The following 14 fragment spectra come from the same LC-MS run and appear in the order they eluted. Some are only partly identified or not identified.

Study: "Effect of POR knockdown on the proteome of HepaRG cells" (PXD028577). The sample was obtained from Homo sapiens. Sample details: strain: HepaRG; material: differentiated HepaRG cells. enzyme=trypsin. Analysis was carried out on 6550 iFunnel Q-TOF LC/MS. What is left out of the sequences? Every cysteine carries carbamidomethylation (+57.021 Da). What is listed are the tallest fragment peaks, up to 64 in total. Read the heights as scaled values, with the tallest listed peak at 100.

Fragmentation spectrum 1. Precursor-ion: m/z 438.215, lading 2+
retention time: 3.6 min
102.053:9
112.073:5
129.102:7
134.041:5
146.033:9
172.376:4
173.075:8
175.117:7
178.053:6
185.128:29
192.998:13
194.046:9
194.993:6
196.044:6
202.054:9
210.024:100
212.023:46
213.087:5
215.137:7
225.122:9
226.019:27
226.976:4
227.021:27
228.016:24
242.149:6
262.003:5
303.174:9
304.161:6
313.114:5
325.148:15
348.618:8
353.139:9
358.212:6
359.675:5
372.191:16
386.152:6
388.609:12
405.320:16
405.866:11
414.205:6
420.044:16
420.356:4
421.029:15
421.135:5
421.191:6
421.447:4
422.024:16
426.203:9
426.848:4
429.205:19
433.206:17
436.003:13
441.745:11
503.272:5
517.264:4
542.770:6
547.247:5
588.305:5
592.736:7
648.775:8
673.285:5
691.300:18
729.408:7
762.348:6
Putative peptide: LAGSGEGER
Confidence: 90%
Competing matches: none
PTMs: none
Matched intensity: 13%
From protein: Geranylgeranyl transferase type-1 subunit beta (PGGT1B, P53609)
Residues: 9-17
Order not fixed by the main ion series: L1-A2, G5-G7
Ion assignments:
175.12 → y1
185.13 → b2
242.15 → b3
304.16 → y2
429.21 → prec-H2O^2
547.25 → y5
673.29 → y7-H2O
691.30 → y7

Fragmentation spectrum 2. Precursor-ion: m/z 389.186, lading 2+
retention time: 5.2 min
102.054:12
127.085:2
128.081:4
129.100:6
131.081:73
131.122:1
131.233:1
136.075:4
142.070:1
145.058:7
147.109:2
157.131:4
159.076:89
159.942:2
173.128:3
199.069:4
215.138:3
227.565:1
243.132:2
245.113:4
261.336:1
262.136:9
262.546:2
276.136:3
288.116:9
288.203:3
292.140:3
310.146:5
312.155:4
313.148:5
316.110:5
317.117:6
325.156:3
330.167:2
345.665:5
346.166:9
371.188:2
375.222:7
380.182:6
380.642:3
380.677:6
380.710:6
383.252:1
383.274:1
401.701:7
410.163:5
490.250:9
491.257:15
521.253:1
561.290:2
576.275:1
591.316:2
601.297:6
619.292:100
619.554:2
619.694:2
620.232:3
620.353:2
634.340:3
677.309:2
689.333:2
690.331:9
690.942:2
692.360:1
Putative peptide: SAEDLDK
Confidence: 95%
Competing matches: none
PTMs: none
Matched intensity: 70%
Order not fixed by the main ion series: none
Ion assignments:
102.05 → imm E
129.10 → y1-H2O
131.08 → a2
147.11 → y1
159.08 → b2
245.11 → y2-NH3
262.14 → y2
288.12 → b3
310.15 → y5^2
316.11 → int. AED
345.67 → y6^2
375.22 → y3
380.18 → prec-H2O^2
380.68 → prec-NH3^2
490.25 → y4
619.29 → y5
690.33 → y6

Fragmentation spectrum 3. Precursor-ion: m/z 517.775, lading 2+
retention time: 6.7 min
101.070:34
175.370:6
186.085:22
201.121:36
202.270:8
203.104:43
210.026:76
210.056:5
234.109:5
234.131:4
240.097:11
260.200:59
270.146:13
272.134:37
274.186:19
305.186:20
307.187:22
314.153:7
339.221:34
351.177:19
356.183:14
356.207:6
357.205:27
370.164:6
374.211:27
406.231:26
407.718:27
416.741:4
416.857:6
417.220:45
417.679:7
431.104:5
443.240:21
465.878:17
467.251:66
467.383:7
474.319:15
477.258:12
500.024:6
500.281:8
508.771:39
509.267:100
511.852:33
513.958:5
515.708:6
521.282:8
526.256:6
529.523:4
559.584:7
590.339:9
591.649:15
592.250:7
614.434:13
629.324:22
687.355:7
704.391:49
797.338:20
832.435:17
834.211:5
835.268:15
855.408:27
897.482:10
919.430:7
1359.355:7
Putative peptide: TTQNIATGTK
Confidence: 99%
Competing matches: none
PTMs: none
Matched intensity: 36%
From protein: Perilipin-4 (PLIN4, Q96Q06)
Order not fixed by the main ion series: G8-K10
Ion assignments:
101.07 → imm Q
203.10 → b2
305.19 → y3
406.23 → y4
407.72 → y8-H2O^2
467.25 → y9^2
477.26 → y5
508.77 → prec-H2O^2
509.27 → prec-NH3^2
590.34 → y6
629.32 → b6
687.36 → y7-NH3
704.39 → y7

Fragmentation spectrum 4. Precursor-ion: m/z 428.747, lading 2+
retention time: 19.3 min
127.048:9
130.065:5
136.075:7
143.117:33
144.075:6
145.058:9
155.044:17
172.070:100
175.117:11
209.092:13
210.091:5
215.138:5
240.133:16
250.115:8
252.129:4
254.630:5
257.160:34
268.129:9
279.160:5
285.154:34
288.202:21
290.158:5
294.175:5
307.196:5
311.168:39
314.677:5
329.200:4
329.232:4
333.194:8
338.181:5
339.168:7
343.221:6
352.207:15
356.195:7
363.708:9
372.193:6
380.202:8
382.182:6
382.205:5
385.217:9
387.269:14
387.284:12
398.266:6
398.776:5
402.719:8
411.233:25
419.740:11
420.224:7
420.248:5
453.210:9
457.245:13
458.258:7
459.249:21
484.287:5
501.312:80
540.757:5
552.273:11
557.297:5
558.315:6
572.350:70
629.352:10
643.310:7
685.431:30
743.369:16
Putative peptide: NGLIPQSK
Confidence: 80%
Competing matches: none
Ion assignments:
144.08 → a2
155.04 → b2-NH3
172.07 → b2
257.16 → a3
268.13 → b3-NH3
285.15 → b3
343.22 → y6^2
419.74 → prec-H2O^2
459.25 → y4
572.35 → y5
685.43 → y6

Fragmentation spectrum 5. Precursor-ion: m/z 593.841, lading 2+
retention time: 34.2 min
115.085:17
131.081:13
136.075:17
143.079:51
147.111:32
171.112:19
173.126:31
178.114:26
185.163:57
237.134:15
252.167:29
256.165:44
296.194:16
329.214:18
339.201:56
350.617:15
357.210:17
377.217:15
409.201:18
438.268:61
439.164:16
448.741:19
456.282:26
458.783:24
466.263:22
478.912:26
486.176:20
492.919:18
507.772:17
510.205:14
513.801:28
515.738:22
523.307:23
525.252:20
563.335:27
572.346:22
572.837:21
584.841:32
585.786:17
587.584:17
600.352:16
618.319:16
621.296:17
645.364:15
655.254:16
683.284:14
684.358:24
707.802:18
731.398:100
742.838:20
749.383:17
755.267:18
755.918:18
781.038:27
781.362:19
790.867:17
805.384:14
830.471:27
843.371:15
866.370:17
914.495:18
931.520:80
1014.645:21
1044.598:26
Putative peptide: EVKVLSIDQR
Confidence: 90%
Competing matches: none
PTMs: none
Matched intensity: 22%
From protein: Protein archease (ZBTB8OS, Q8IWT0)
Residues: 110-119
Order not fixed by the main ion series: E1-K3, S6-R10
Ion assignments:
329.21 → a3
339.20 → b3-H2O
357.21 → b3
438.27 → b4-H2O
456.28 → b4
584.84 → prec-H2O^2
618.32 → y5
731.40 → y6
830.47 → y7

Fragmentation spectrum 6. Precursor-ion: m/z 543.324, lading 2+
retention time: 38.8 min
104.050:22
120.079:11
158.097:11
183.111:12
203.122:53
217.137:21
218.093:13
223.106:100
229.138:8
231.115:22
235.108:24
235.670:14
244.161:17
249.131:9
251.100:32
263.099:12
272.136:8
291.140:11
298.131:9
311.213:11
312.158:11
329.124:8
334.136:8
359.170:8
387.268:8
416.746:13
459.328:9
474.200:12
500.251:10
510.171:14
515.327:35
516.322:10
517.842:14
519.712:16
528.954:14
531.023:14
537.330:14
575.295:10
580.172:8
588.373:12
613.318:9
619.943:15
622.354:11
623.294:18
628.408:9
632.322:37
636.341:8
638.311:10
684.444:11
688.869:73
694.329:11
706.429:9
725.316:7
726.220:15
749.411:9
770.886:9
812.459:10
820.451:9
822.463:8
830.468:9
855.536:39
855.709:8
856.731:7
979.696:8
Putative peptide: MVNLLQIVR
Confidence: 90%
Competing matches: none
PTMs: none
Matched intensity: 19%
From protein: NADH dehydrogenase [ubiquinone] 1 beta subcomplex subunit 1 (NDUFB1, O75438)
Residues: 1-9
Order not fixed by the main ion series: M1-V2, N3-L4, V8-R9
Ion assignments:
104.05 → imm M
203.12 → a2
231.12 → b2
387.27 → y3
515.33 → y4
628.41 → y5
812.46 → b7
855.54 → y7

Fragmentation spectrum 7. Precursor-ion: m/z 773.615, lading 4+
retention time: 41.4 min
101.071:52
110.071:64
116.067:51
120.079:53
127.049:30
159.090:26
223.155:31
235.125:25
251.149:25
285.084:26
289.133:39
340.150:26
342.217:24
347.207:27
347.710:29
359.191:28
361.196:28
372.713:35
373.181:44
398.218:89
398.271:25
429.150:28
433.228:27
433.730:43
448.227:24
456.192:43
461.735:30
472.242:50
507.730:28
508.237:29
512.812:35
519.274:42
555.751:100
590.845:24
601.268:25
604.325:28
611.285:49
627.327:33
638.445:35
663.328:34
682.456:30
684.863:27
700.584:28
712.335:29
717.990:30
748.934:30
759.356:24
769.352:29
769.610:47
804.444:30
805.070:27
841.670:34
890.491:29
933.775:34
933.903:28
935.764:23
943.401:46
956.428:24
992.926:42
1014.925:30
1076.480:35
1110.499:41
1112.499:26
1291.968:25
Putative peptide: LHFVELGSGPAVCLCHGFPESWYSWR
Confidence: 90%
Competing matches: none
PTMs: only the fixed ones
Matched intensity: 37%
From protein: Bifunctional epoxide hydrolase 2 (EPHX2, P34913)
Residues: 250-275
Order not fixed by the main ion series: L1-H2, V4-G9, A11-V12, C13-F18, P19-W22, W25-R26
Ion assignments:
110.07 → imm H
120.08 → imm F
159.09 → imm W
223.16 → a2
251.15 → b2
361.20 → y2
398.22 → b3
433.23 → b8-H2O^2
448.23 → y3
461.74 → b9-H2O^2
519.27 → b10^2
555.75 → y8^2
604.33 → b12^2
611.29 → y4
717.99 → y17^3
769.35 → prec-NH3^4
769.61 → prec-NH3^4 M+1
933.90 → y14-H2O^2
1076.48 → y17^2
1110.50 → y8

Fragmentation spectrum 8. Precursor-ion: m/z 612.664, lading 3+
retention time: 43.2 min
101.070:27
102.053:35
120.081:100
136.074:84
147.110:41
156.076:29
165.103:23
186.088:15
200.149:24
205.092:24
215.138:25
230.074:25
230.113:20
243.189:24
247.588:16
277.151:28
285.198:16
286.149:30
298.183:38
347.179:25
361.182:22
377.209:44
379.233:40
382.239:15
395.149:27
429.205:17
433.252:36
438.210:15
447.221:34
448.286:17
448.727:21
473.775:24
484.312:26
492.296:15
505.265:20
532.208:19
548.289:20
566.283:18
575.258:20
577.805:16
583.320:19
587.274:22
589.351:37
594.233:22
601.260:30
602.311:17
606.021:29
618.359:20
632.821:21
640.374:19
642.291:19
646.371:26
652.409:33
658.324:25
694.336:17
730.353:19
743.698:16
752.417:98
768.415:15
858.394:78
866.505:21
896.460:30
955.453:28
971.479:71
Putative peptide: FGIEPNAELIYEVTLK
Confidence: 90%
Competing matches: none
PTMs: none
Matched intensity: 38%
From protein: Peptidyl-prolyl cis-trans isomerase FKBP5 (FKBP5, Q13451)
Residues: 233-248
Order not fixed by the main ion series: F1-G2, I3-E4, P5-N6, A7-E8, E12-L15
Ion assignments:
102.05 → imm E
120.08 → imm F
136.07 → imm Y
147.11 → y1
205.09 → b2
429.21 → b4-H2O
433.25 → y7^2
447.22 → b4
505.27 → int. IYEV
589.35 → y5
658.32 → b6
752.42 → y6
858.39 → b8
971.48 → b9

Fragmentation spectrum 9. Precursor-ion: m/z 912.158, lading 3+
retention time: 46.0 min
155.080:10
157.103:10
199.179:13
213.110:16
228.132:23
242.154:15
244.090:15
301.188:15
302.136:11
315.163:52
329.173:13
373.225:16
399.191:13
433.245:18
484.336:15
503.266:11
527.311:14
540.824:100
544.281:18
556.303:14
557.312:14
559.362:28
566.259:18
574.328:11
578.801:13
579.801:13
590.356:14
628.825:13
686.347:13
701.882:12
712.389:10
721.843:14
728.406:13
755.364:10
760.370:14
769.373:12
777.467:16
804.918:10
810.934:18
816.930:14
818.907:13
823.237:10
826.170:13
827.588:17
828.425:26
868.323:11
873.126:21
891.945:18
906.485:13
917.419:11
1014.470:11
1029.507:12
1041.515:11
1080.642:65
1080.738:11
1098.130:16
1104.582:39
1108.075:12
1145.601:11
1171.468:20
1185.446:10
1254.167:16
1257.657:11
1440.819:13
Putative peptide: VQSLVDTIREDPDSVPPIDVLWIK
Confidence: 90%
Competing matches: none
PTMs: none
Matched intensity: 37%
From protein: Sulfiredoxin-1 (SRXN1, Q9BYN0)
Residues: 62-85
Order not fixed by the main ion series: V1-Q2, L4-V5, D6-D11, P12-S14, P16-V20, L21-K24
Ion assignments:
228.13 → b2
315.16 → b3
527.31 → b5
540.82 → y9^2
559.36 → y4
590.36 → y10^2
628.83 → b11^2
769.37 → b14-H2O^2
818.91 → b15-H2O^2
906.49 → prec-NH3^3
1080.64 → y9
1104.58 → y19^2
1145.60 → y20-NH3^2
1254.17 → y22^2

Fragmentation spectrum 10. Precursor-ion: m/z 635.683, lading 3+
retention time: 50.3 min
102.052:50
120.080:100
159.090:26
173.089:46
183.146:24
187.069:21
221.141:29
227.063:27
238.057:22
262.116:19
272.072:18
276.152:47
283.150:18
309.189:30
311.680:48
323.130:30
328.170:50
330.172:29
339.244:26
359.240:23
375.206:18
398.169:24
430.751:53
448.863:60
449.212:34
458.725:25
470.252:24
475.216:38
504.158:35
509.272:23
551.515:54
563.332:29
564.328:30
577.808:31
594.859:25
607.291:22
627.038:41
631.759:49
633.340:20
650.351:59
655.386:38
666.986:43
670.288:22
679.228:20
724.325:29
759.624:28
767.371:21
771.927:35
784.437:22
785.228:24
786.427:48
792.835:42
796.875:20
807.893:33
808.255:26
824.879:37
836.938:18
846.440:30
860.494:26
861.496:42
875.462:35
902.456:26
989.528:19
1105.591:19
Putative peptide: ITMPVIFNEPLSFLQR
Confidence: 90%
Competing matches: none
PTMs: none
Matched intensity: 22%
From protein: Oxysterol-binding protein-related protein 1 (OSBPL1A, Q9BXW6)
Residues: 564-579
Order not fixed by the main ion series: I1-I6, F7-N8, P10-L11, F13-R16
Ion assignments:
120.08 → imm F
328.17 → b3-H2O
430.75 → y7^2
563.33 → y4
633.34 → y5-NH3
650.35 → y5
655.39 → b6
771.93 → y13-NH3^2
784.44 → b7-H2O
836.94 → y14-H2O^2
860.49 → y7
989.53 → y8

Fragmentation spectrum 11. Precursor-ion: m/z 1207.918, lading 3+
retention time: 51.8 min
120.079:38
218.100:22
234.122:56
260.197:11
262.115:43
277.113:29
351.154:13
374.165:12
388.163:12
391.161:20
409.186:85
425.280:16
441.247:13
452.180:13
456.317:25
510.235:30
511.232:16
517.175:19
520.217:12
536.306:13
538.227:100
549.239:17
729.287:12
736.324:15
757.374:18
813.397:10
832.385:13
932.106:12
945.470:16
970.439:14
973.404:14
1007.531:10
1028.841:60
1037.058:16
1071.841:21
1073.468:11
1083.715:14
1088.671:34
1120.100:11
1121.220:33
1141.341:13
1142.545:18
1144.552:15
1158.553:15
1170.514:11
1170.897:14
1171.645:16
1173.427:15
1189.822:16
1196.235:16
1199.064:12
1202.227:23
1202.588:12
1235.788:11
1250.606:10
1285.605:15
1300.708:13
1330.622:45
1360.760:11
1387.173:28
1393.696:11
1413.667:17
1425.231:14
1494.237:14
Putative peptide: NFFEPTLLCNVTQDMLCTHEETFGPLAPVIK
Confidence: 90%
Competing matches: none
PTMs: only the fixed ones
Matched intensity: 44%
From protein: Succinate-semialdehyde dehydrogenase, mitochondrial (ALDH5A1, P51649)
Residues: 418-448
Order not fixed by the main ion series: N1-F2, N10-H19, E20-A27, P28-V29, I30-K31
Ion assignments:
120.08 → imm F
234.12 → a2
260.20 → y2
262.12 → b2
388.16 → int. LCN
409.19 → b3
456.32 → y4
510.24 → a4
520.22 → b4-H2O
538.23 → b4
736.32 → b6
832.39 → b7-NH3
945.47 → b8-NH3
1202.23 → prec-NH3^3
1250.61 → y22^2
1300.71 → y12
1330.62 → y23^2
1387.17 → y24^2
1494.24 → y26^2

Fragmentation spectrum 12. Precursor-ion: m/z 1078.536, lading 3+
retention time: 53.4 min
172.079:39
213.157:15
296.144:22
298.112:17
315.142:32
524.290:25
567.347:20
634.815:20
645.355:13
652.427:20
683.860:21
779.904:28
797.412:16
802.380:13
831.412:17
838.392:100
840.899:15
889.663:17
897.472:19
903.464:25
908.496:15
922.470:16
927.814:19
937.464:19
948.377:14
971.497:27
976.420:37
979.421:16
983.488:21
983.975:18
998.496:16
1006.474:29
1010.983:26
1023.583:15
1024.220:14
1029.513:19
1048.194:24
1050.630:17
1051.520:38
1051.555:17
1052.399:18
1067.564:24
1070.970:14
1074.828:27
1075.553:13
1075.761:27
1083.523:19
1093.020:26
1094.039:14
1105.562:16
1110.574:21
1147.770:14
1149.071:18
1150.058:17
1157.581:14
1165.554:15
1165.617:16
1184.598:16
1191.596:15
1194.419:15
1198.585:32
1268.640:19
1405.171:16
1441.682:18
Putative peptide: YPHMVVGALAASAPIWQFEDLVPCGVFMK
Confidence: 90%
Competing matches: none
PTMs: only the fixed ones
Matched intensity: 25%
From protein: Lysosomal Pro-X carboxypeptidase (PRCP, P42785)
Residues: 192-220
Order not fixed by the main ion series: Y1-A11, S12-A13, P14-Q17, F18-E19, D20-L21, P23-G25, F27-K29
Ion assignments:
524.29 → y4
634.82 → b13^2
838.39 → y7
937.46 → y8
983.49 → y16^2
1083.52 → b20-H2O^2
1110.57 → b11
1149.07 → b21^2
1165.55 → y10
1198.59 → b22^2
1268.64 → b13
1405.17 → b26^2
1441.68 → y12

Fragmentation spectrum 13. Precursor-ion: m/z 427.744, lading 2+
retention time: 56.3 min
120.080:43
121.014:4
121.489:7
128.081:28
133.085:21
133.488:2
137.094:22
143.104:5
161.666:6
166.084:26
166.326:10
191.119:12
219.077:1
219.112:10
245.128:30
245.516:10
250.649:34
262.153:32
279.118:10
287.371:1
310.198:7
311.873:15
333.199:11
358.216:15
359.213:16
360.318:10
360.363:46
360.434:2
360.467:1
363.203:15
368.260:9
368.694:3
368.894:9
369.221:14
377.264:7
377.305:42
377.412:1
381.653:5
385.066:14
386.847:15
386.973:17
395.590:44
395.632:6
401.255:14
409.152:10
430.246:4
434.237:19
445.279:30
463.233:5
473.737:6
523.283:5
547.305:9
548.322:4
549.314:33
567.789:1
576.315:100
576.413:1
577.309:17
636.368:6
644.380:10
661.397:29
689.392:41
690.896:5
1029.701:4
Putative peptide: AFLPFLF
Confidence: 95%
Competing matches: none
PTMs: none
Matched intensity: 27%
From protein: Polyprenal reductase (SRD5A3, Q9H8P0)
Residues: 312-318
Order not fixed by the main ion series: A1-F2, P4-F5
Ion assignments:
120.08 → imm F
166.08 → y1
191.12 → a2
219.11 → b2
523.28 → y4
576.32 → b5
636.37 → y5
661.40 → a6
689.39 → b6

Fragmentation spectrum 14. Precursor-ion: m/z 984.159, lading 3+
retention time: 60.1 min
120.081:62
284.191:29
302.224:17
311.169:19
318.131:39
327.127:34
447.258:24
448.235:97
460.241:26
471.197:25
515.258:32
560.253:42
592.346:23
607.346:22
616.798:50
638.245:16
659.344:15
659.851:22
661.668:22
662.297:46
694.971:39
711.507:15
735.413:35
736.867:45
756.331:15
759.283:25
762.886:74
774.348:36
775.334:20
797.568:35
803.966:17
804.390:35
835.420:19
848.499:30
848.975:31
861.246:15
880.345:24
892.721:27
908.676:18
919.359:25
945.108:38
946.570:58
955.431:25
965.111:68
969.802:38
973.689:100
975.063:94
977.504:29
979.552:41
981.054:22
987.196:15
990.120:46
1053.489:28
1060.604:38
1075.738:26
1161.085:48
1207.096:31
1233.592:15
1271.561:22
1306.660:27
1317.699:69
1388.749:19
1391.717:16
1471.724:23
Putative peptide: TQGQPFDPTFLIGCAPCNVIADILFR
Confidence: 60%
Competing matches: none
Ion assignments:
120.08 → imm F
659.34 → y11^2
659.85 → y11^2 M+1
756.33 → b7-H2O
774.35 → b7
946.57 → y8
955.43 → b9-NH3
1060.60 → y9
1317.70 → y11
1388.75 → y12